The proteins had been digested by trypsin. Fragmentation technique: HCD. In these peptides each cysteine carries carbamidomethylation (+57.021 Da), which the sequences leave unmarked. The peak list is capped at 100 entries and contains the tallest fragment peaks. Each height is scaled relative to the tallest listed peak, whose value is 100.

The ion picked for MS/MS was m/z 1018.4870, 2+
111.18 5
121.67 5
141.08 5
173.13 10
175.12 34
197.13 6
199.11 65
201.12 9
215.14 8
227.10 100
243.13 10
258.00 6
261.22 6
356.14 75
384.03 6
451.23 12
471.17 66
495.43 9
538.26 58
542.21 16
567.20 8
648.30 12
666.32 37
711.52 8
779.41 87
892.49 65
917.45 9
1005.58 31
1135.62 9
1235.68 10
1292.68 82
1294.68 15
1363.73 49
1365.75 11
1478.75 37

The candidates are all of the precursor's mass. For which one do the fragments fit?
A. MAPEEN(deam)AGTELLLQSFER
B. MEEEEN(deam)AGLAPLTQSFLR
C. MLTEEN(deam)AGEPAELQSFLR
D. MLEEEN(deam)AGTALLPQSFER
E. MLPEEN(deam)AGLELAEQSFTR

A, namely MAPEEN(deam)AGTELLLQSFER. b and y ions matched: 12 for A, 1 for B, 2 for C, 4 for D and 1 for E.

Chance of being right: 99%
Ion assignments:
ion	m/z
y1	175.12
internal PE-CO	199.11
internal PE	227.10
internal PEE	356.14
y3	451.23
internal PEEN(deam)	471.17
y4	538.26
internal PEEN(deam)A	542.21
y5-H2O	648.30
y5	666.32
y6	779.41
y7	892.49
y16^2	917.45
y8	1005.58
y10	1235.68
y11	1292.68
y12	1363.73
y13	1478.75